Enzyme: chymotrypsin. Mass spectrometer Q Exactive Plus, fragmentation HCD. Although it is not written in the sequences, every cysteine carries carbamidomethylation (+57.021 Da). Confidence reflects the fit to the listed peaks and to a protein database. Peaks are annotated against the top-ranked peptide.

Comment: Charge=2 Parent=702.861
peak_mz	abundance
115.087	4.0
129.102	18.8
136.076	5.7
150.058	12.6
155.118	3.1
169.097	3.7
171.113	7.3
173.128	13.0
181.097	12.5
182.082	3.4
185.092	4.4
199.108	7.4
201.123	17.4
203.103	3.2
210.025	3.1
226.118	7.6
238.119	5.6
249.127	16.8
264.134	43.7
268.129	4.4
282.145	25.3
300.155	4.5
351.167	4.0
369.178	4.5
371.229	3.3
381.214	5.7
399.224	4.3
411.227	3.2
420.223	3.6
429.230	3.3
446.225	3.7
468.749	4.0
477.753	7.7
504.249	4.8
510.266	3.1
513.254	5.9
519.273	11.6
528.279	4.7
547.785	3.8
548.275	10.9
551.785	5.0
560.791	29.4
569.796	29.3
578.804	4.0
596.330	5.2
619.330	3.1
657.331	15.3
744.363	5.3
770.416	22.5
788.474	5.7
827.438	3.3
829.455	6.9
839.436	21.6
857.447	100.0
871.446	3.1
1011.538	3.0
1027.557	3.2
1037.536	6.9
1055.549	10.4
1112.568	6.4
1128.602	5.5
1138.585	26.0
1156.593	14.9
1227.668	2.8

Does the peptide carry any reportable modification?
Modifications to report: none.

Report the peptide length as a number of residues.
Residues: 13.

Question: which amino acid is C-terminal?
M, methionine.

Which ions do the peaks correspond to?
y1 +M at 150.058; y2 +V at 249.127; y5 +PTT at 548.275; b2 +LG at 171.113; b6 at 657.331; b7 +L at 770.416; b8 +S at 857.447; b8(2+) at 429.230; b9(2+) +P at 477.753; b10 +T at 1055.549; b10(2+) at 528.279; b11 +T at 1156.593; b11(2+) at 578.804; b8-H2O at 839.436; b8-H2O(2+) at 420.223; b9-H2O(2+) at 468.749; b10-H2O at 1037.536; b10-H2O(2+) at 519.273; b11-H2O at 1138.585; b11-H2O(2+) at 569.796; b12-H2O(2+) at 619.330; a8 at 829.455; a10 at 1027.557; a11 at 1128.602; internal LS-CO at 173.128; internal PT-H2O at 181.097; internal SP at 185.092; internal PT at 199.108; internal LS at 201.123; internal TT at 203.103; internal PTT-H2O at 282.145; internal PTT at 300.155; internal LSPT at 399.224

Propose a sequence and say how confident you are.
- LGTRNDLSPTTVM 0.99

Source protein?
Flavin reductase (NADPH) (BLVRB, P30043), residues 75 to 87.

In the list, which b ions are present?
b2, b6, b7, b8, b9, b10 and b11.

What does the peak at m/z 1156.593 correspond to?
m/z 1156.593 is identified as b11, representing the first 11 residues (LGTRNDLSPTT), charge 1+.